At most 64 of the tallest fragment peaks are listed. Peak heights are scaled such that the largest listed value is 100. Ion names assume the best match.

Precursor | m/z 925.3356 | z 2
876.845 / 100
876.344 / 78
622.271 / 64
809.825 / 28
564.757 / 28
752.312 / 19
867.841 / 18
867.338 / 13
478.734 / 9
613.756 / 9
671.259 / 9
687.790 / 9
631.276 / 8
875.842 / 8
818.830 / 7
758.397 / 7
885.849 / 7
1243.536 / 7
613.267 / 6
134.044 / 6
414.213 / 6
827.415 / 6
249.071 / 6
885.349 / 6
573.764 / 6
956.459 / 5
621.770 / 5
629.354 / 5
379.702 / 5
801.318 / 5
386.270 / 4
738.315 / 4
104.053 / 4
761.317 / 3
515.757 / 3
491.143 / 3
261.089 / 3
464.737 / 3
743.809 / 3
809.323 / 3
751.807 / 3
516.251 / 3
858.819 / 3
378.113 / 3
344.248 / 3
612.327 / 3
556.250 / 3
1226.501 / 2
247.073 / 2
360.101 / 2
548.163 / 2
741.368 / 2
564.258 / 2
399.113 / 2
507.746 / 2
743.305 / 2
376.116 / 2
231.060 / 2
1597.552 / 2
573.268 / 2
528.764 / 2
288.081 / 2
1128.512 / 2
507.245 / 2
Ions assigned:
mz,ion
876.845,parent-H3PO4++ isotope
876.344,parent-H3PO4++
622.271,b10-H3PO4++
809.825,b13-H3PO4++
564.757,b9-H3PO4++
752.312,b12-H3PO4++
478.734,b7-H3PO4++
671.259,b10++
687.790,b11-H3PO4++
758.397,b5
1243.536,b10-H3PO4
134.044,y1
827.415,b6-H3PO4
249.071,y2
956.459,b7-H3PO4
629.354,b4
386.270,b1
104.053,imm(M)
491.143,y4-H2O
261.089,internal ME
858.819,b13++
378.113,y3
612.327,b4-NH3
247.073,internal DM
360.101,y3-H2O
741.368,b5-NH3
507.746,b8-H3PO4++ isotope
376.116,internal DME
231.060,y2-H2O
288.081,internal GDD
1128.512,b9-H3PO4
507.245,b8-H3PO4++
Proposed sequence: [+229.1629]-RGGEES[+79.9663]EGDDMEDD
Confidence: 99%
Modified residues: a TMT 6/10/11-plex tag on the N-terminus and phosphorylation on S6
Precursor mass error: +0.4 ppm
Share of listed intensity explained: 73%
Backbone bonds with an ion: 7 of 13
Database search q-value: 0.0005
Species: Danio rerio

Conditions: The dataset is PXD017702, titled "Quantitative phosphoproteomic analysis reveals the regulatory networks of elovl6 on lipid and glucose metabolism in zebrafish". Sampled organism(s): Danio rerio. Liver lysis in 8 M urea, trypsin digestion, TMT labelling and pooling, high-pH reverse-phase fractionation into 6 fractions, IMAC phosphopeptide enrichment; nanoLC (EASY-nLC 1000) Q Exactive Plus DDA, HCD. The sample: material: liver; extract: IMAC phosphopeptide enrichment; tmt mix: wild type and elovl6 knockout livers. Protease for the digest: trypsin. Precursors were fragmented using HCD; instrument: Q Exactive Plus.